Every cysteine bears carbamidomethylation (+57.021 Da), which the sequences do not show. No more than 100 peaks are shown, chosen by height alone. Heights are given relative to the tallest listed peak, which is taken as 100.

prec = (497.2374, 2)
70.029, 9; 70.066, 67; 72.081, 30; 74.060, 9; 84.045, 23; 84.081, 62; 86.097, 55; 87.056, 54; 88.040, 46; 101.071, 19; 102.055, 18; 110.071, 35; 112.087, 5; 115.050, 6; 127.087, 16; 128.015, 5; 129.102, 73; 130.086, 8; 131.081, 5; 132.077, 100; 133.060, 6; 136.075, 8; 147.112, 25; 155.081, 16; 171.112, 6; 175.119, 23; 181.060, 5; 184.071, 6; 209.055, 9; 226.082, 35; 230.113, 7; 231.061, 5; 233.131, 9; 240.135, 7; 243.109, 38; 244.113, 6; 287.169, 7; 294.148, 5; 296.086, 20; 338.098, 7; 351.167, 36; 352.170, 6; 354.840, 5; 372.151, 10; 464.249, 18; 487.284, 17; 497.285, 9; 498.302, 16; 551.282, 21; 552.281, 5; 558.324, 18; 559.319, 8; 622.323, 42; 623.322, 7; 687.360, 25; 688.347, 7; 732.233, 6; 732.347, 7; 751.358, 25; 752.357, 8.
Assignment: NQEASLGM(ox)K [99%]
Modifications: oxidation on M8; Chemical formula: C39H68N12O16S; Intensity explained: 56%; Bond coverage: 7 of 8; Source protein: SPATS2-like protein (SPATS2L, Q9NUQ6); Residues: 489-497; Taxon: Homo sapiens
Marked peaks: 84.05 immonium E-18; 84.08 immonium K-17; 86.10 immonium L/I; 87.06 a1; 101.07 immonium Q; 102.06 immonium E; 129.10 y1-18; 130.09 y1-17; 147.11 y1; 226.08 b2-17; 243.11 b2; 244.11 b2 isotope; 287.17 y3-64; 294.15 y2; 351.17 y3; 352.17 y3 isotope; 372.15 b3; 464.25 y4; 487.28 y5-64; 551.28 y5; 552.28 y5 isotope; 558.32 y6-64; 622.32 y6; 623.32 y6 isotope; 687.36 y7-64; 751.36 y7; 752.36 y7 isotope

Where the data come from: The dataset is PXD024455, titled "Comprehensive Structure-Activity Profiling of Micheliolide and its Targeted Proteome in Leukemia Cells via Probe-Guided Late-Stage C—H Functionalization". Sample organism: Homo sapiens. Sample conditions: strain: M9-ENL1; material: cell lysate; extract: neutravidin pull-down with biotinylated micheliolide probe. Peptides were produced with trypsin as the protease. Fragmentation by HCD; spectra measured on Q Exactive Plus.